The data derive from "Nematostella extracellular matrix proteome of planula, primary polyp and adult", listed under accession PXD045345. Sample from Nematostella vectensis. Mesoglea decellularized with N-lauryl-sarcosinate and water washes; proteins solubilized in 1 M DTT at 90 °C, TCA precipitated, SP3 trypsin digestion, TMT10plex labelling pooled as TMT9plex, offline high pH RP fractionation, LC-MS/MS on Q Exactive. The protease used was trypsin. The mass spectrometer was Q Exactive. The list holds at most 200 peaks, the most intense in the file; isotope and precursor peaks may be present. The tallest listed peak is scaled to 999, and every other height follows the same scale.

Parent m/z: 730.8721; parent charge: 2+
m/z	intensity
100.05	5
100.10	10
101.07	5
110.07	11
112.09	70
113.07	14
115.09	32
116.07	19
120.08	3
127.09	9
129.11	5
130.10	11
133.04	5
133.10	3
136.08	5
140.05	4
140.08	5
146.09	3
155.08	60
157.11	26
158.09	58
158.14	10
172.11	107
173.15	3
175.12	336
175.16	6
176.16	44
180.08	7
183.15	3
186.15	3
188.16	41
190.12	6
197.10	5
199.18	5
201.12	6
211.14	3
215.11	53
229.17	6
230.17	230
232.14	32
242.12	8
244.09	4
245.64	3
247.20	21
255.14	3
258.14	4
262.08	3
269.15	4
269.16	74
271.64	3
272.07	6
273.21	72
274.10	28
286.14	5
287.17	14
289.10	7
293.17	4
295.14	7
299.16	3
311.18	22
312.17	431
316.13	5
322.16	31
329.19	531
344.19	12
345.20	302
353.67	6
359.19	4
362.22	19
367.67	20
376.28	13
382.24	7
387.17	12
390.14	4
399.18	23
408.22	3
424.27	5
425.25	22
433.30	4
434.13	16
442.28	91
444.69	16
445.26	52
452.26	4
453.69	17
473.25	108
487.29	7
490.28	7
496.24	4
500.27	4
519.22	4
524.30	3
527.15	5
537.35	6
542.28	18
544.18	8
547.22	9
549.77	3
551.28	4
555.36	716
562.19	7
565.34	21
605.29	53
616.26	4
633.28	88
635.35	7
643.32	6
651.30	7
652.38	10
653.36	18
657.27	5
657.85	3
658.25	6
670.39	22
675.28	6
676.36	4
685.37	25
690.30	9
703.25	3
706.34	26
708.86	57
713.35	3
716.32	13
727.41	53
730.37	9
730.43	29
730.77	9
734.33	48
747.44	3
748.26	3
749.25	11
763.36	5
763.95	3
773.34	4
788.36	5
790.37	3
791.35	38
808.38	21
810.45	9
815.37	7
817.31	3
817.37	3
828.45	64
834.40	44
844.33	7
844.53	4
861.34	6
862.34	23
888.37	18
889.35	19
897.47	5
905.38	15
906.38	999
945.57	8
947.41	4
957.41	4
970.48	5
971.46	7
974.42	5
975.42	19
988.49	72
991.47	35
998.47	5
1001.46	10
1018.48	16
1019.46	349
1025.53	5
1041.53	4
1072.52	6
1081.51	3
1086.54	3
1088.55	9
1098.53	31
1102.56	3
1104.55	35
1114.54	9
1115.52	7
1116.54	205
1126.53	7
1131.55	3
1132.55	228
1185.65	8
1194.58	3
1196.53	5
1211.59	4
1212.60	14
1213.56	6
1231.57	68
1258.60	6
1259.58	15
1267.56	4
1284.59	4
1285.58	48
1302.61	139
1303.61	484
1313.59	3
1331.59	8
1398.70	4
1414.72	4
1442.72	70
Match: [+229.1629]-DQC[+57.0215]TGDIIPGR
Chance of being right: 0.99
Mods: a TMT 6/10/11-plex tag on the N-terminus and carbamidomethylation on C3; Formula: C57[13C]4H102N17[15N]O21S; Theoretical neutral mass: 1459.7292 Da; Bond coverage: 10 of 10; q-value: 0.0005; Organism: Nematostella vectensis; Order not shown by the fragments: none
Identified fragments:
- 175.12: y1
- 232.14: y2
- 329.19: y3
- 442.28: y4
- 555.36: y5
- 670.39: y6
- 727.41: y7
- 828.45: y8
- 988.49: y9
- 1116.54: y10
- 345.20: b1
- 473.25: b2
- 633.28: b3
- 734.33: b4
- 791.35: b5
- 906.38: b6
- 1019.46: b7
- 1132.55: b8
- 157.11: y1-H2O
- 158.09: y1-NH3
- 215.11: y2-NH3
- 311.18: y3-H2O
- 312.17: y3-NH3
- 424.27: y4-H2O
- 425.25: y4-NH3
- 652.38: y6-H2O
- 653.36: y6-NH3
- 810.45: y8-H2O
- 970.48: y9-H2O
- 971.46: y9-NH3
- 1098.53: y10-H2O
- 549.77: y10-H2O(2+)
- 616.26: b3-NH3
- 716.32: b4-H2O
- 773.34: b5-H2O
- 888.37: b6-H2O
- 889.35: b6-NH3
- 1001.46: b7-H2O
- 1114.54: b8-H2O
- 1115.52: b8-NH3
- 1211.59: b9-H2O
- 445.26: a2
- 605.29: a3
- 706.34: a4
- 763.36: a5
- 991.47: a7
- 1104.55: a8
- 127.09: int(PG-CO)
- 155.08: int(PG)
- 183.15: int(IP-CO)
- 211.14: int(IP)
- 262.08: int(C[+57.0215]T)
- 274.10: int(TGD)
- 286.14: int(GDI)
- 289.10: int(QC[+57.0215])
- 390.14: int(QC[+57.0215]T)
- 434.13: int(C[+57.0215]TGD)
- 101.07: immonium Q
- 112.09: immonium R-NH3
- 129.11: immonium R
- 133.04: immonium C(cam)
- 230.17: intact tag